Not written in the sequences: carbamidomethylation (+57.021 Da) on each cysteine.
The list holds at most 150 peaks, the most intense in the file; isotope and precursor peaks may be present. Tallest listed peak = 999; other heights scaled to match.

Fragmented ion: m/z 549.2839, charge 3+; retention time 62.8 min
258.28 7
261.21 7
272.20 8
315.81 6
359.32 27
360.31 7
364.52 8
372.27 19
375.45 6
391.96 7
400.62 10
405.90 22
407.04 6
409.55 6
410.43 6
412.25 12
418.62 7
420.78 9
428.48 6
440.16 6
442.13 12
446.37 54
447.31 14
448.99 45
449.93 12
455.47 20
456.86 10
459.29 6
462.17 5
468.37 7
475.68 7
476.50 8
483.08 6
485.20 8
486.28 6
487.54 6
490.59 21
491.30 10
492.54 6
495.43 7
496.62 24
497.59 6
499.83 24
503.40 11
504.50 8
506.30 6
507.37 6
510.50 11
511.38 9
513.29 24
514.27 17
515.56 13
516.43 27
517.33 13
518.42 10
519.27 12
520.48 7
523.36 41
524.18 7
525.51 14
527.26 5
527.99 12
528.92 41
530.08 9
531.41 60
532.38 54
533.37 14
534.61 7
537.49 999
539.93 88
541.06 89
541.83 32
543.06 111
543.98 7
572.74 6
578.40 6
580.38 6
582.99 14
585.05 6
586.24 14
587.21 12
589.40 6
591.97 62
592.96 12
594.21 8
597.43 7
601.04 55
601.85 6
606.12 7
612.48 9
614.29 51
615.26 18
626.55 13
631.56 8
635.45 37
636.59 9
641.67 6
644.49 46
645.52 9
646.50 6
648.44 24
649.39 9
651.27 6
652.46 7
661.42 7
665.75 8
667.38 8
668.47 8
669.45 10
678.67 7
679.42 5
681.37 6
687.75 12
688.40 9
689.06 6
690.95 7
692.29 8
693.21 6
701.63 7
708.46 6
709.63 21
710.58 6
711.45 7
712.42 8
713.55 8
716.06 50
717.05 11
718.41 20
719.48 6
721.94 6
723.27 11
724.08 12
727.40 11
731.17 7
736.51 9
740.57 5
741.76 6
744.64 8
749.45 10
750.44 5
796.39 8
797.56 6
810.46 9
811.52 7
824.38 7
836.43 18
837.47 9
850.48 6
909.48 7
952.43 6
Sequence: FRPFYVSTTTSSPR (good)
PTMs: none | Chemical formula: C75H112N20O22 | Mass error: +2.3 ppm | Intensity explained: 17% | Precursor neutral mass: 1644.830 Da
Fragment assignments: [(359.32, "y3"), (446.37, "y4"), (648.44, "y6"), (405.90, "b6(2+)"), (499.83, "b8(2+)"), (601.04, "b10(2+)"), (644.49, "b11(2+)"), (541.06, "y10-H2O(2+)"), (531.41, "b4-NH3"), (591.97, "b10-H2O(2+)"), (635.45, "b11-H2O(2+)"), (360.31, "y3 iso1"), (447.31, "y4 iso1"), (649.39, "y6 iso1")]

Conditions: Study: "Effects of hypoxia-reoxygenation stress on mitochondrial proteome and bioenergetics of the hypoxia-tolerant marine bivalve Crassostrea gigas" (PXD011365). The sample material stems from Magallana gigas. Sample details: material: gill mitochondria; extract: phosphoprotein-enriched mitochondrial proteins. The protease here was trypsin. Frag. method: CID. Low-resolution MS/MS; allow 0.5 m/z on fragment masses.